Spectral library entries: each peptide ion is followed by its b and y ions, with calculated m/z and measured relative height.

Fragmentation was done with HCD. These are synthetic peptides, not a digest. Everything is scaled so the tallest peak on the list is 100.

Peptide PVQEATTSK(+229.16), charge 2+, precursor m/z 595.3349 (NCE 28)
197.128/31 = b2
325.187/49 = b3
376.276/16 = y1
454.230/46 = b4
463.308/60 = y2
497.274/68 = y7^2+
525.267/47 = b5
546.809/16 = y8^2+
564.355/77 = y3
626.314/22 = b6
665.403/100 = y4
736.440/56 = y5
865.483/44 = y6
993.541/24 = y7

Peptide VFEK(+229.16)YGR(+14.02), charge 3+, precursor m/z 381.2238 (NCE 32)
189.135/17 = y1
246.156/7 = y2
247.144/6 = b2
383.742/33 = y4^2+
409.219/13 = y3
448.264/96 = y5^2+
448.758/38 = b5^2+
521.798/100 = y6^2+

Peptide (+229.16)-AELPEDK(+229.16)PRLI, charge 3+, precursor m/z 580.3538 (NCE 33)
132.102/1 = y1
245.186/2 = y2
301.207/4 = b1
428.303/100 = y5^2+
430.250/12 = b2
485.816/19 = y6^2+
498.340/9 = y4
543.334/30 = b3
598.864/8 = y8^2+
621.361/29 = b7^2+
655.406/7 = y9^2+
719.927/2 = y10^2+
769.429/5 = b5
855.598/1 = y5
884.456/18 = b6
1196.720/2 = y8